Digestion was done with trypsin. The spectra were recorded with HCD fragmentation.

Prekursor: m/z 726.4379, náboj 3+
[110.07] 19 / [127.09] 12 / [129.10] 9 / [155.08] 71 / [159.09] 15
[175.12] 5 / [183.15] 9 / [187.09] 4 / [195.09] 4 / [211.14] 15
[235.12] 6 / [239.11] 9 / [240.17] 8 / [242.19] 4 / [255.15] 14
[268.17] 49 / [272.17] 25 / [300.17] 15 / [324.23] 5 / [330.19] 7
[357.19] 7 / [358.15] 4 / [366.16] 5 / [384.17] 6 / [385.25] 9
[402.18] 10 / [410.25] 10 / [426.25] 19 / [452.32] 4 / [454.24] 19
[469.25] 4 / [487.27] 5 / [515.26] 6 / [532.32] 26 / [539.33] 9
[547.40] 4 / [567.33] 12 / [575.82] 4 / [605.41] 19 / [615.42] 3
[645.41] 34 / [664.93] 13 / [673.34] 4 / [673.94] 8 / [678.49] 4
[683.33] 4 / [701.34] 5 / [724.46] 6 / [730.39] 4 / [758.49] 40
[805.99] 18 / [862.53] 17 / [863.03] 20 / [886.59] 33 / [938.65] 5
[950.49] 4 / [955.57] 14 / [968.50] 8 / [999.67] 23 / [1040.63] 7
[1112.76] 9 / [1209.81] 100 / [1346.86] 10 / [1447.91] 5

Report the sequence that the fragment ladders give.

Precursor m/z 726.4379, charge 3+, neutral mass 2176.292 Da.

In the y series, reading runs from the C-terminus and begins at water plus a proton (19.018):
y1 175.12: +156.10 = R
y2 272.17: +97.05 = P
y3 385.25: +113.08 = L/I
y4 532.32: +147.07 = F
y5 645.41: +113.09 = L/I
y6 758.49: +113.08 = L/I
y7 886.59: +128.10 = K
y8 999.67: +113.08 = L/I
y9 1112.76: +113.09 = L/I
y10 1209.81: +97.05 = P
y11 1346.86: +137.05 = H
y12 1447.91: +101.05 = T
Final y -> MH+: 729.39 = a stretch that the mass alone does not identify

Start at 1.007 (a proton) and follow the b series from the N-terminus:
b2 155.08: +154.07 = perhaps G + P (order unknown)
b3 268.17: +113.09 = L/I
b4 454.24: +186.07 = W
b5 567.33: +113.09 = L/I
b6 730.39: +163.06 = Y
b8 968.50: +238.11 = perhaps H + T (order unknown)

Together the steps give {154.07}LWLYTHPLLKLLFLPR, with each open stretch written as its mass. Read L as L or I.

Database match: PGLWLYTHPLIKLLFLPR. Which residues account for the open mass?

154.07 = PG (calculated 154.074)
Whole peptide: calculated 2176.292 Da, measured 2176.292.

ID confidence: 0.99
Fragment annotation: {"y1": 175.12, "y2": 272.17, "y3": 385.25, "y4": 532.32, "y5": 645.41, "y6": 758.49, "y7": 886.59, "y8": 999.67, "y9": 1112.76, "y10": 1209.81, "y10²⁺": 605.41, "y11": 1346.86, "y11²⁺": 673.94, "y12": 1447.91, "y12²⁺": 724.46, "y13²⁺": 805.99, "y14²⁺": 862.53, "y15²⁺": 955.57, "y17²⁺": 1040.63, "b2": 155.08, "b3": 268.17, "b4": 454.24, "b5": 567.33, "b6": 730.39, "b8": 968.50, "y2-NH3": 255.15, "b8-H2O": 950.49, "a2": 127.09, "a3": 240.17, "a4": 426.25, "a5": 539.33, "int PL-CO": 183.15, "int PL": 211.14, "int HP": 235.12, "int TH": 239.11, "int IK": 242.19, "int LW": 300.17, "int PLI": 324.23, "int GLW": 357.19, "int YTH-H2O": 384.17, "int YTH": 402.18, "int PLIK": 452.32, "int LYTH": 515.26, "int PLIKLL": 678.49, "H immonium": 110.07, "W immonium": 159.09, "y14²⁺ 13C": 863.03}